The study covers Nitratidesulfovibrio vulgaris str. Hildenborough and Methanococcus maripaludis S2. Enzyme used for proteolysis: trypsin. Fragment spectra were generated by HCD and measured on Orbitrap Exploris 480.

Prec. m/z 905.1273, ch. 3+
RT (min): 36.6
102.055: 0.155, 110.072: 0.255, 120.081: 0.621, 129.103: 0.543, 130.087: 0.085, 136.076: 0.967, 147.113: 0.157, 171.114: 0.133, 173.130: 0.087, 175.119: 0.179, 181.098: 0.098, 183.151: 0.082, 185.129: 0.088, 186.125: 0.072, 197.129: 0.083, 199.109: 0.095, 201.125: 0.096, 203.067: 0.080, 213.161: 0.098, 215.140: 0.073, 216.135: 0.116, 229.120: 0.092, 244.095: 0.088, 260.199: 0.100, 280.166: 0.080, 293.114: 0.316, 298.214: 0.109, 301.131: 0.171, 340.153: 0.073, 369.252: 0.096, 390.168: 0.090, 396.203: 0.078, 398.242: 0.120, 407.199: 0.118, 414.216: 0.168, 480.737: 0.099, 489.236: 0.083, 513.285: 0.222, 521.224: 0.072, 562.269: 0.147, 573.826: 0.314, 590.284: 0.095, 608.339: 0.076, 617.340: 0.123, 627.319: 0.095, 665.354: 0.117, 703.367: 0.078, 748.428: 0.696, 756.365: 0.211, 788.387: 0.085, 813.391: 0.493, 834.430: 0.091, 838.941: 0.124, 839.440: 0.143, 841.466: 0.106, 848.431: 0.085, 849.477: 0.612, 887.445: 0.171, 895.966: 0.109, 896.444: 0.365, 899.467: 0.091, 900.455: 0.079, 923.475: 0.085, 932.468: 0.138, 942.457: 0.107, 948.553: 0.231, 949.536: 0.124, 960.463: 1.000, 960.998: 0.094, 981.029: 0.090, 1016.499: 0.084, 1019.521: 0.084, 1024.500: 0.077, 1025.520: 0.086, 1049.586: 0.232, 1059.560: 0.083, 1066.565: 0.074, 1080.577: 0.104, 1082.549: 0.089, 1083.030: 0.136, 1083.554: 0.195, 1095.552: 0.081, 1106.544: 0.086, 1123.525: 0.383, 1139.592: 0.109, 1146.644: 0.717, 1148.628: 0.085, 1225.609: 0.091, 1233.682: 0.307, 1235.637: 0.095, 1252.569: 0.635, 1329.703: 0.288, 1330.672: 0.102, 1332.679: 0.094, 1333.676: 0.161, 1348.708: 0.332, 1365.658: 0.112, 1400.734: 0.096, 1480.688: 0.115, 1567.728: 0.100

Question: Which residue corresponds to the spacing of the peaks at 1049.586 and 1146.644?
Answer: gap=97.058; residue=proline (P); residue mass=97.053

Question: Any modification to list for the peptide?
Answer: Negative.

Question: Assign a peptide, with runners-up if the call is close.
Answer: HYIVNEGFYEIDSPTVTPYEVLK
Est. probability: 99%

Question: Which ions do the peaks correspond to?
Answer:
  960.463 b8
  136.076 Y immonium
  1146.644 y10
  748.428 y6
  1252.569 b10
  120.081 F immonium
  849.477 y7
  129.103 y1-H2O
  813.391 b7
  1123.525 b9
  1348.708 y12
  293.114 internal YE
  573.826 y10++
  1233.682 y11
  110.072 H immonium
  1049.586 y9
  948.553 y8
  513.285 b4
  756.365 b6
  301.131 b2
  414.216 b3
  147.113 y1
  102.055 E immonium
  562.269 b9++
  932.468 a8
  171.114 internal PT-CO
  617.340 y11++
  407.199 b7++
  1480.688 b12
  1365.658 b11
  942.457 b8-H2O
  1567.728 b13
  260.199 y2
  480.737 b8++
  213.161 internal IV
  181.098 internal PT-H2O
  201.125 internal TV
  199.109 internal PT
  627.319 b5
  229.120 internal ID
  390.168 internal PYE
  244.095 internal NE
  173.130 internal TV-CO
  130.087 y1-NH3
  489.236 internal PYEV
  203.067 internal DS
  396.203 b3-H2O
  608.339 y11-H2O++
  521.224 internal YEID

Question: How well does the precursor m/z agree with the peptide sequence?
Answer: Since the calculated m/z is 905.1180, the error works out to +10.2 ppm.